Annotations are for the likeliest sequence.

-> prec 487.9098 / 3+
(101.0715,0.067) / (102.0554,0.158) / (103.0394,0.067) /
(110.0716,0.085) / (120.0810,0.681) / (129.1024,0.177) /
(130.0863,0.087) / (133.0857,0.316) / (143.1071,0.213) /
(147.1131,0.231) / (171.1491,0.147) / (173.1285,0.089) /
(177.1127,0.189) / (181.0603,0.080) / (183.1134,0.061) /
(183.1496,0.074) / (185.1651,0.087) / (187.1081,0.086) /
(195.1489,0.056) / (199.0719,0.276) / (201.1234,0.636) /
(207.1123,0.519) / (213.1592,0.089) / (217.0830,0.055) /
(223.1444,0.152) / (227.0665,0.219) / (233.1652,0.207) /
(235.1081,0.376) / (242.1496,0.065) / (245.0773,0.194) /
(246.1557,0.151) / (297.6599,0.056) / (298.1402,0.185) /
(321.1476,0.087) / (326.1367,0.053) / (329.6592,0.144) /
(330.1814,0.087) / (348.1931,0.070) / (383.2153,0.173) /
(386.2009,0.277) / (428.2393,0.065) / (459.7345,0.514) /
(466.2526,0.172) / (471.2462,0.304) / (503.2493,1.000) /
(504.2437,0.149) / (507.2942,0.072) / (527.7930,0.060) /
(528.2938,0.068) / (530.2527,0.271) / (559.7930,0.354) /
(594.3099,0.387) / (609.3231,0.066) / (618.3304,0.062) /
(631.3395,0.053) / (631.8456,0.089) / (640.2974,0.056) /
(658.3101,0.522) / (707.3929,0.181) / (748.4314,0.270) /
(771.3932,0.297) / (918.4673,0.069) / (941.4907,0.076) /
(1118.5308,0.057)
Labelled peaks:
- 101.07: imm(Q)
- 102.06: a1
- 110.07: imm(H)
- 120.08: imm(F)
- 173.13: int(LS-CO)
- 183.11: int(LS-H2O)
- 185.17: int(VL-CO)
- 201.12: int(LS)
- 207.11: int(SF-CO)
- 213.16: int(VL)
- 217.08: a2
- 227.07: b2-H2O
- 235.11: int(SF)
- 242.15: int(IQ)
- 245.08: b2
- 246.16: y2
- 297.66: y5-CH4SO²⁺
- 321.15: y5-NH3²⁺
- 326.14: b3-H2O
- 329.66: y5²⁺
- 330.18: int(LSF-H2O)
- 348.19: int(LSF)
- 383.22: y3
- 386.20: y6²⁺
- 459.73: y7²⁺
- 466.25: y4-CH4SO
- 503.25: y8²⁺
- 527.79: y9-CH4SO²⁺
- 528.29: y9-CH4SO²⁺ isotope
- 530.25: y4
- 559.79: y9²⁺
- 594.31: y5-CH4SO
- 609.32: y10²⁺
- 658.31: y5
- 707.39: y6-CH4SO
- 771.39: y6
- 918.47: y7
- 941.49: y8-CH4SO
Interpretation: EDVLSFIQM[Oxidation]HRA (high)
Formula: C63H100N18O20S | Calculated monoisotopic mass: 1460.7082 Da | Precursor mass error: -0.4 ppm | Backbone bonds with an ion: 9 of 11 | Protein match: Cap-specific mRNA (nucleoside-2'-O-)-methyltransferase 1 (CMTR1, Q8N1G2) | Protein positions: 824-835 | Species: Homo sapiens | Observed mass: 1460.708 Da

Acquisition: Organism: Homo sapiens. Sample conditions: method: Q Exactive, LC-MS/MS. Fragmentation method: HCD.